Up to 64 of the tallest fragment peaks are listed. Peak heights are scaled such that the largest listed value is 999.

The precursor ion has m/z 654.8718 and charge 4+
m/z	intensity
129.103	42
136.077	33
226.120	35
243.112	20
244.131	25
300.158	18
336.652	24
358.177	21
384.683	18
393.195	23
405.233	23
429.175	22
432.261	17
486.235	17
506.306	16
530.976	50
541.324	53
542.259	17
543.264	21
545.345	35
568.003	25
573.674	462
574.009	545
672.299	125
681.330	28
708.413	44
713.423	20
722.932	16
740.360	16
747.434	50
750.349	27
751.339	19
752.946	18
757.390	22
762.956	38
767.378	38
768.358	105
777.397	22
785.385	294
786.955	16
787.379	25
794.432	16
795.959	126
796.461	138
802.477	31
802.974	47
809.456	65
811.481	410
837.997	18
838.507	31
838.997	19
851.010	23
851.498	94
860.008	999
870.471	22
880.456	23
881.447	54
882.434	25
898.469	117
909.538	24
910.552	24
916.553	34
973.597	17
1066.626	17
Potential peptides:
  DKNQGELIPPVLRFTVTYLREK (prob. 99%)
Modifications: none; Elemental formula: C119H194N32O34; Theoretical neutral mass: 2615.4435 Da; Mass error: +5.6 ppm; Protein: Rho GTPase-activating protein 8 (ARHGAP8, P85298); Position in protein: 233-254; Organism: Homo sapiens; Precursor neutral mass: 2615.458 Da
Assigned peaks:
129.103	42	y1-H2O
136.077	33	Y immonium
226.120	35	b2-H2O
243.112	20	int(NQ)
244.131	25	b2
300.158	18	int(GEL)
336.652	24	b6++
358.177	21	b3
384.683	18	b7-NH3++
393.195	23	b7++
405.233	23	y6++
429.175	22	int(NQGE)
432.261	17	y3
486.235	17	b4
506.306	16	n/a
530.976	50	n/a
541.324	53	y13+++
542.259	17	n/a
543.264	21	n/a
545.345	35	y4
568.003	25	n/a
573.674	462	y14+++
574.009	545	y14+++ iso1
672.299	125	b6
681.330	28	n/a
708.413	44	y5
713.423	20	y11++
722.932	16	n/a
740.360	16	n/a
747.434	50	n/a
750.349	27	n/a
751.339	19	n/a
752.946	18	n/a
757.390	22	a7
762.956	38	y12++
767.378	38	b7-H2O
768.358	105	b7-NH3
777.397	22	n/a
785.385	294	b7
786.955	16	n/a
787.379	25	n/a
794.432	16	n/a
795.959	126	n/a
796.461	138	n/a
802.477	31	y13-H2O++
802.974	47	y13-NH3++
809.456	65	y6
811.481	410	y13++
837.997	18	n/a
838.507	31	n/a
838.997	19	n/a
851.010	23	y14-H2O++
851.498	94	y14-NH3++
860.008	999	y14++
870.471	22	a8
880.456	23	b8-H2O
881.447	54	b8-NH3
882.434	25	n/a
898.469	117	b8
909.538	24	n/a
910.552	24	n/a
916.553	34	y15++
973.597	17	n/a
1066.626	17	n/a

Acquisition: Sample: Homo sapiens. Digestion enzyme: trypsin. Fragmentation was done with HCD.